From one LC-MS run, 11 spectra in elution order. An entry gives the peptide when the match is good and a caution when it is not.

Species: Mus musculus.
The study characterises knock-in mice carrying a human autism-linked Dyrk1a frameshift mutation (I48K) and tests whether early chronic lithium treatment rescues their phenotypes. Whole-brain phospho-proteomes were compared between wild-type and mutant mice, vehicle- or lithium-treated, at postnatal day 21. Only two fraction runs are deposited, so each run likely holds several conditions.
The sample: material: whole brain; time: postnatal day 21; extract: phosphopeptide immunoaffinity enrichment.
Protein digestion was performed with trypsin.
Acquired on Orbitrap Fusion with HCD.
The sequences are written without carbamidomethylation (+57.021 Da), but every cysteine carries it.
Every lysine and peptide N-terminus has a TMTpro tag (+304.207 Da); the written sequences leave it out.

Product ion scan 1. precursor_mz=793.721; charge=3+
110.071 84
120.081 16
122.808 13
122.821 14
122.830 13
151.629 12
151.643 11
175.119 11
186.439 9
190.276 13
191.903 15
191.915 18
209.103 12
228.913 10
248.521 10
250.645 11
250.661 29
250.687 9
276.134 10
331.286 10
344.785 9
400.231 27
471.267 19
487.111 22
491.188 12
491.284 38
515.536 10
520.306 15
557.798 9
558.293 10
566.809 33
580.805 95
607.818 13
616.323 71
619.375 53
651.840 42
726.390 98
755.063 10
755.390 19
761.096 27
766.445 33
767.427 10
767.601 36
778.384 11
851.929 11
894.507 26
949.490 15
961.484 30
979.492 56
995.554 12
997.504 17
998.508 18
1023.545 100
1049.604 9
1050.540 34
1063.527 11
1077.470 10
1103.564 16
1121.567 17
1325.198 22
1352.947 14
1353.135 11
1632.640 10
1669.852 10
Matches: {"NTVFQEHAAPSS[+79.9663]PGTAPAGR": "90%", "NTVFQEHAAPS[+79.9663]SPGTAPAGR": "10%"}
The fragments leave the site open.
Calculated monoisotopic mass: 2378.1341 Da
Source protein: Membrane-associated phosphatidylinositol transfer protein 2 (Pitpnm2, Q6ZPQ6)
Termini: one end was not made by the enzyme
Explained peaks, taking the likeliest candidate:
  110.071 imm(H)
  120.081 imm(F)
  175.119 y1
  209.103 int(HA)
  276.134 int(FQ)
  400.231 y4
  471.267 y5
  520.306 b2
  580.805 b7 2+
  607.818 b8-NH3 2+
  616.323 b8 2+
  619.375 b3
  651.840 b9 2+
  726.390 y8
  766.445 b4
  894.507 b5
  979.492 y11-H3PO4
  995.554 a6
  1023.545 b6
  1050.540 y12-H3PO4
  1077.470 y11
  1121.567 y13-H3PO4

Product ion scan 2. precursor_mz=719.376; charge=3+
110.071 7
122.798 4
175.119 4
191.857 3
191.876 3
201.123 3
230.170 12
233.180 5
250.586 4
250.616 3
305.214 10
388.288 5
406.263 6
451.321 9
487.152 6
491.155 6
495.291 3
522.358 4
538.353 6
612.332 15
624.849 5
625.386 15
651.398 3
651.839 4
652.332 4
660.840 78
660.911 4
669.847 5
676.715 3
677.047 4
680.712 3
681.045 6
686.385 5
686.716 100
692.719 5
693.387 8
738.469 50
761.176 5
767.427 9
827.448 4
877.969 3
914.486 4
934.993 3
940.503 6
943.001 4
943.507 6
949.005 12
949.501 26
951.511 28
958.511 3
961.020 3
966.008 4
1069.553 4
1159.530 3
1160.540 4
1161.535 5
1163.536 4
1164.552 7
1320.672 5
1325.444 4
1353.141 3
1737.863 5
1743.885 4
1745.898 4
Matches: {"TLTSGSRES[+79.9663]N[+0.9840]ISSK": "55%", "something else": "45%"}
Explained peaks:
  201.123 int(IS)
  305.214 tag ion
  406.263 b1
  451.321 y1
  495.291 b7-H2O 2+
  538.353 y2
  625.386 y3
  660.840 b10-H3PO4 2+
  686.716 parent-H3PO4 3+
  738.469 y4
  1320.672 b10-H3PO4

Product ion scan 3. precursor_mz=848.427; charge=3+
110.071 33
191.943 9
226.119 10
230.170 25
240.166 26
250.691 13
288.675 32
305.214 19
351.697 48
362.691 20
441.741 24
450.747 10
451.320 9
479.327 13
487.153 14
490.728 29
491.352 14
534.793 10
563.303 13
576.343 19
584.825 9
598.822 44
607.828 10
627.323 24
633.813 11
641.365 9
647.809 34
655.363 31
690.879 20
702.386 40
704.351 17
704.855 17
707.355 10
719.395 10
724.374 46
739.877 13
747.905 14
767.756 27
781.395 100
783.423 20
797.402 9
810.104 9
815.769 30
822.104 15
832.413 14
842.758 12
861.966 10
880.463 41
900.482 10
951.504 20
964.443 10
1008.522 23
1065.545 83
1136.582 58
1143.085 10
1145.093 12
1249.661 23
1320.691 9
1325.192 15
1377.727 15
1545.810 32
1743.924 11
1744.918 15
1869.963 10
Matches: {"RN[+0.9840]GS[+79.9663]PTPAGALAGGAVGPPGGPGSR": "90%"}
Calculated monoisotopic mass: 2542.2614 Da
Source protein: Protein FAM117B (Fam117b, Q3U3E2)
Explained peaks:
  226.119 int(PAG)
  288.675 b2 2+
  305.214 tag ion
  351.697 b4-H3PO4 2+
  362.691 y8 2+
  450.747 b6-H3PO4 2+
  490.728 b6-H2O 2+
  534.793 b8-H3PO4 2+
  563.303 b9-H3PO4 2+
  576.343 b2
  598.822 b10-H3PO4 2+
  627.323 y7
  647.809 b10 2+
  655.363 b11-H3PO4 2+
  690.879 b12-H3PO4 2+
  702.386 b4-H3PO4
  704.351 b11 2+
  704.855 b11 2+ isotope
  719.395 b13-H3PO4 2+
  724.374 y8
  739.877 b12 2+
  747.905 b14-H3PO4 2+
  781.395 y9
  783.423 b15-H3PO4 2+
  815.769 parent-H3PO4 3+
  832.413 b15 2+
  842.758 parent-NH3 3+
  880.463 y10
  900.482 b6-H3PO4
  951.504 y11
  1008.522 y12
  1065.545 y13
  1136.582 y14
  1249.661 y15
  1377.727 y17
  1545.810 y19
  1743.924 y21
  1744.918 y21 isotope
  1869.963 y23-H3PO4

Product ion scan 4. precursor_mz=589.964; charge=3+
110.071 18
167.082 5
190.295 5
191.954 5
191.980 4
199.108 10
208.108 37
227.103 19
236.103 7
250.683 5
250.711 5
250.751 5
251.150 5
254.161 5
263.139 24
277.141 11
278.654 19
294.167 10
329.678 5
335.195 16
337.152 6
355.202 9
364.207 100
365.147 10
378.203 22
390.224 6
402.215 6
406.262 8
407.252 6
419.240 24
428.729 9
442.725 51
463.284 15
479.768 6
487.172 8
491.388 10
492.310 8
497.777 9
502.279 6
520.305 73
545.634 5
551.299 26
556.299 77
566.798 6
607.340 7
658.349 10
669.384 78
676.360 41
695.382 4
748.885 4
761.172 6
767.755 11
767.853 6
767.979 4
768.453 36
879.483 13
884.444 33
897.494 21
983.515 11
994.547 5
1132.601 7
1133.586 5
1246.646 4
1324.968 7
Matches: {"TGGSS[+79.9663]PEVLHRPF": "98%"}
Calculated monoisotopic mass: 1766.8677 Da
Source protein: Tyrosine-protein kinase ABL2 (Abl2, Q4JIM5)
Termini: one end was not made by the enzyme
Explained peaks:
  110.071 imm(H)
  199.108 int(PE-CO)
  227.103 int(PE)
  251.150 int(LH)
  254.161 int(RP)
  263.139 y2
  278.654 y4 2+
  294.167 int(HR)
  335.195 y5 2+
  402.215 y3-NH3
  406.262 b1
  407.252 int(LHR)
  419.240 y3
  463.284 b2
  492.310 a3
  497.777 y8 2+
  520.305 b3
  556.299 y4
  607.340 b4
  669.384 y5
  676.360 b5-H3PO4
  768.453 y6
  879.483 y7-H2O
  884.444 parent 2+
  897.494 y7
  994.547 y8

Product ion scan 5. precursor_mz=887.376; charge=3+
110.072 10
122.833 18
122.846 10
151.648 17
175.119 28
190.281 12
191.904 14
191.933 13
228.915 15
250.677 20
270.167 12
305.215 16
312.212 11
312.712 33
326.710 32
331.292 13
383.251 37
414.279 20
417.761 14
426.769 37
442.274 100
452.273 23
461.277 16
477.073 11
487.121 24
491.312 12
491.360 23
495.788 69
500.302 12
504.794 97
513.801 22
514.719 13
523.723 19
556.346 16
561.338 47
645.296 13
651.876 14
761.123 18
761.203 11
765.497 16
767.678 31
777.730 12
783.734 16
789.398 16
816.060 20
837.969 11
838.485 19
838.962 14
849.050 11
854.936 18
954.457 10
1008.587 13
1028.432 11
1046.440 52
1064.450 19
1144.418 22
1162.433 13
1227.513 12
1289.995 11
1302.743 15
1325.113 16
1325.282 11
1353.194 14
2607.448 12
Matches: {"HPLLSSSLYSS[+79.9663]GS[+79.9663]HGS[+79.9663]SQER": "15%", "HPLLSSSLYSS[+79.9663]GS[+79.9663]HGSS[+79.9663]QER": "15%", "something else": "70%"}
The fragments leave the site open.
Explained peaks, taking the likeliest candidate:
  110.072 imm(H)
  175.119 y1
  270.167 b2 2+
  305.215 tag ion
  326.710 b3 2+
  383.251 b4 2+
  414.279 a1
  417.761 b5-H2O 2+
  426.769 b5 2+
  442.274 b1
  461.277 b6-H2O 2+
  504.794 b7-H2O 2+
  513.801 b7 2+
  561.338 b8-H2O 2+
  645.296 y6-H3PO4
  651.876 b9 2+
  765.497 b4
  1008.587 b7-H2O
  1302.743 b9

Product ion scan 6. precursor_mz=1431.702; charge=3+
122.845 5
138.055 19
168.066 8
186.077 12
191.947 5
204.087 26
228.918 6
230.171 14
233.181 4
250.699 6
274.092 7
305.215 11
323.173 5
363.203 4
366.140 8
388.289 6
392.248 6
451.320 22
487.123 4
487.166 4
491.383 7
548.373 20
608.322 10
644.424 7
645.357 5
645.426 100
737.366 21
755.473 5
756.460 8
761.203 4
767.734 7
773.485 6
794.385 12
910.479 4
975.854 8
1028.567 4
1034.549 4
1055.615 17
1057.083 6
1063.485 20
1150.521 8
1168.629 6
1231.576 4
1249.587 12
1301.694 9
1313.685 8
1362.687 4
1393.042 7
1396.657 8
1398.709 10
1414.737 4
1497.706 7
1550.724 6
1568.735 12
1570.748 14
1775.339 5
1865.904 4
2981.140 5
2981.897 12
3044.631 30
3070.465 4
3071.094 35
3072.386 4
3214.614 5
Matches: {"SSEEGPGDSVFTAPAESEGSGPEEKS[+79.9663]PGQQPPK at M+1": "85%", "SSEEGPGDSVFTAPAESEGS[+79.9663]GPEEKSPGQQPPK at M+1": "15%"}
The fragments leave the site open.
Calculated monoisotopic mass: 4291.0627 Da
Source protein: SH3 and cysteine-rich domain-containing protein 2 (Stac2, Q8R1B0)
Explained peaks, taking the likeliest candidate:
  305.215 tag ion
  323.173 int(QPP)
  392.248 b1
  451.320 y1
  548.373 y2
  608.322 b3
  645.426 y3
  737.366 b4
  755.473 y4-H2O
  756.460 y4-NH3
  773.485 y4
  794.385 b5
  1028.567 y14-H3PO4 2+
  1055.615 y7
  1057.083 y15-H3PO4 2+
  1063.485 b8
  1150.521 b9
  1231.576 b10-H2O
  1249.587 b10
  1313.685 y20-H3PO4 2+
  1396.657 b11
  1398.709 parent-H3PO4 3+
  1497.706 b12
  1550.724 b13-H2O
  1568.735 b13
  1775.339 b30-H3PO4 2+
  3070.465 b25

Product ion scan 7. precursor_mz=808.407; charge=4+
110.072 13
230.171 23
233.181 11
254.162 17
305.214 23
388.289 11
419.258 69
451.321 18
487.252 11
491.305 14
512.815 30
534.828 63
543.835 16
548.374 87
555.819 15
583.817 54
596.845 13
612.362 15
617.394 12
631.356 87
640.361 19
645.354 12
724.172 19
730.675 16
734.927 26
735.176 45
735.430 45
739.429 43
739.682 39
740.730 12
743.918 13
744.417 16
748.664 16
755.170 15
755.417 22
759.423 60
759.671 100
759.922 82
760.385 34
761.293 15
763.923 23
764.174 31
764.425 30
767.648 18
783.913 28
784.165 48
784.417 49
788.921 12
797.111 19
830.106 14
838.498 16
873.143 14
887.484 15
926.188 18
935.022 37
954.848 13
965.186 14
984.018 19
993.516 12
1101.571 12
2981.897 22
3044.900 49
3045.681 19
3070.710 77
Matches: {"NPEDKS[+79.9663]PQLSLS[+79.9663]PRPTS[+79.9663]PK": "90%"}
Calculated monoisotopic mass: 3229.6008 Da
Source protein: Protein Wiz (Wiz, O88286)
Explained peaks:
  305.214 tag ion
  419.258 b1
  451.321 y1
  534.828 y7-H3PO4 2+
  548.374 y2
  583.817 y7 2+
  596.845 b5 2+
  617.394 y3-H3PO4
  631.356 b6-H3PO4 2+
  645.354 b3
  743.918 b8-H3PO4 2+
  744.417 b8-H3PO4 2+ isotope
  760.385 b4
  783.913 parent-H3PO4 4+
  784.165 parent-H3PO4 4+ isotope
  784.417 parent-H3PO4 4+ 2nd isotope
  887.484 y13-H3PO4 2+
  984.018 b12-H3PO4 2+

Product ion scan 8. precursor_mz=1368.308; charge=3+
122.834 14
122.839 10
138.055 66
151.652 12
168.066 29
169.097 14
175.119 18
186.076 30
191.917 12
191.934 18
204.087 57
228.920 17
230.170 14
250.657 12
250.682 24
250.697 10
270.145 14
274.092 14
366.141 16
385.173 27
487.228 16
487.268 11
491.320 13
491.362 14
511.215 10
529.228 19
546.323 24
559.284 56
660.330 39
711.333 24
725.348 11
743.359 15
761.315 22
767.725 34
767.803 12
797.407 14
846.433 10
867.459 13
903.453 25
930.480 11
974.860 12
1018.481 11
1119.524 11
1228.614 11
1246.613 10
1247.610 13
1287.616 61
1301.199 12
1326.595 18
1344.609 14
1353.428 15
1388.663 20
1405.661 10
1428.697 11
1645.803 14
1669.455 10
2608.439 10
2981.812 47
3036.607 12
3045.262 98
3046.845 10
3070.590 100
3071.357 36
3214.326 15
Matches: {"SAT[+79.9663]PATDGSATPATDGSVTPATDGSITPATDGSVTPATDR at M+1": "75%", "S[+79.9663]ATPATDGSATPATDGSVTPATDGSITPATDGSVTPATDR at M+1": "5%", "SATPAT[+79.9663]DGSATPATDGSVTPATDGSITPATDGSVTPATDR at M+1": "5%"}
The fragments leave the site open.
Source protein: CaM kinase-like vesicle-associated protein (Camkv, Q3UHL1)
Explained peaks, taking the likeliest candidate:
  175.119 y1
  270.145 int(PAT)
  385.173 int(PATD)
  529.228 int(PATDGS)
  546.323 b3-H3PO4
  559.284 y5
  660.330 y6
  846.433 y8
  903.453 y9
  930.480 b7-H3PO4
  1018.481 y10
  1119.524 y11
  1246.613 b11-H3PO4
  1247.610 b11-H3PO4 isotope
  1287.616 y13
  1326.595 b11-H2O
  1344.609 b11
  1388.663 y14
  1645.803 y17

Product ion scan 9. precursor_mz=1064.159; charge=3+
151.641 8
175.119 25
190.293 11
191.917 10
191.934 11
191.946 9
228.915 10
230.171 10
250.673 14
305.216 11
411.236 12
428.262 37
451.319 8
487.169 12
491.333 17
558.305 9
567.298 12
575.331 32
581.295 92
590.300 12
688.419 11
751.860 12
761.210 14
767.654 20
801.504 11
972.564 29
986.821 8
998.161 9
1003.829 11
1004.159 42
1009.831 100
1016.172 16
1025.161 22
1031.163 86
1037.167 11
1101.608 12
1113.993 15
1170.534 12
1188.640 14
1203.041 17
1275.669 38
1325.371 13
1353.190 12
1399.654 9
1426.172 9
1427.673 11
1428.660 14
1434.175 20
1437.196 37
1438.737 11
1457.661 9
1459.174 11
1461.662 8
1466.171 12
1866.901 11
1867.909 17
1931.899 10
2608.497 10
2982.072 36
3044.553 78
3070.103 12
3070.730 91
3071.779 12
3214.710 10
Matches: {"QASRES[+79.9663]TDGSM[+15.9949]NSYSSEGNLIFPGVR at M+1": "25%", "QAS[+79.9663]RESTDGSM[+15.9949]NSYSSEGNLIFPGVR at M+1": "25%", "QASREST[+79.9663]DGSM[+15.9949]NSYSSEGNLIFPGVR at M+1": "15%", "QASRESTDGS[+79.9663]M[+15.9949]NSYSSEGNLIFPGVR at M+1": "10%", "something else": "25%"}
The fragments leave the site open.
Explained peaks, taking the likeliest candidate:
  175.119 y1
  305.216 tag ion
  411.236 y4-NH3
  428.262 y4
  558.305 y5-NH3
  575.331 y5
  581.295 b8-H3PO4 2+
  688.419 y6
  801.504 y7
  972.564 y9
  1031.163 parent-H3PO4 3+
  1101.608 y10
  1188.640 y11
  1275.669 y12
  1438.737 y13
  1459.174 b25-H3PO4 2+
  1866.901 y18-CH4SO
  1867.909 y18-CH4SO isotope

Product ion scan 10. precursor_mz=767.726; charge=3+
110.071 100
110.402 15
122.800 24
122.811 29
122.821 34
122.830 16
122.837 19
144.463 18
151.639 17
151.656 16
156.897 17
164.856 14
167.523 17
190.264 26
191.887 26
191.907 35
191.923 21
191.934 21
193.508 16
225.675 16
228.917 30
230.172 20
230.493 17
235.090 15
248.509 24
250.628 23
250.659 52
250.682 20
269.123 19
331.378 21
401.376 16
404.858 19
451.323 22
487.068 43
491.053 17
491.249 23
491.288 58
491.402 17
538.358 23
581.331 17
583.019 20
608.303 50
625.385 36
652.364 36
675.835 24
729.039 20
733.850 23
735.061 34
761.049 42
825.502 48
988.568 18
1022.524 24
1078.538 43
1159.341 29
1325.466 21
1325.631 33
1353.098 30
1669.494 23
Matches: {"EFALS[+79.9663]N[+0.9840]EHYSLSSK": "75%", "EFALS[+79.9663]NEHYSLSSK at M+1": "10%", "something else": "15%"}
The extra dalton could be deamidation or an isotope peak.
Explained peaks, taking the likeliest candidate:
  110.071 imm(H)
  451.323 y1
  538.358 y2
  581.331 b2
  608.303 b8-H3PO4 2+
  625.385 y3
  652.364 b3
  735.061 parent-H3PO4 3+
  825.502 y5
  988.568 y6
  1078.538 b7-H3PO4

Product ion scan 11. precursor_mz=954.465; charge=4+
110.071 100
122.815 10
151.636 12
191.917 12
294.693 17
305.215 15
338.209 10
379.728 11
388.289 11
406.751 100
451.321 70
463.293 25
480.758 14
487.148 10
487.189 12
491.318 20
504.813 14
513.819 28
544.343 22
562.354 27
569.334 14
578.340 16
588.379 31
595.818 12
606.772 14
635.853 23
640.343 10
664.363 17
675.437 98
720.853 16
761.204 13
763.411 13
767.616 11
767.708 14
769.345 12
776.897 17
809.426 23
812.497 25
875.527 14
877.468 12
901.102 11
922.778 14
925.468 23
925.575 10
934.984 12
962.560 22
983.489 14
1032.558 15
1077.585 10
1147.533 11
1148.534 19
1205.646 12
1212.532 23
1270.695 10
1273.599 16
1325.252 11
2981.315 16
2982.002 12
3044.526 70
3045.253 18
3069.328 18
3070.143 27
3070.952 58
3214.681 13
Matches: {"ASVLHITENGPTEVDYS[+79.9663]PSDIQDSSLSHK": "90%"}
Calculated monoisotopic mass: 3813.8595 Da
Source protein: Microtubule-associated protein 1B (Map1b, P14873)
Termini: one end was not made by the enzyme
Explained peaks:
  110.071 imm(H)
  294.693 y2 2+
  305.215 tag ion
  338.209 y3 2+
  406.751 b5 2+
  451.321 y1
  463.293 b6 2+
  504.813 b7-H2O 2+
  513.819 b7 2+
  544.343 b3-H2O
  562.354 b3
  569.334 b8-H2O 2+
  578.340 b8 2+
  588.379 y2
  675.437 b4
  809.426 y12 2+
  812.497 b5
  875.527 y5
  925.575 b6
  962.560 y6
  1077.585 y7
  1205.646 y8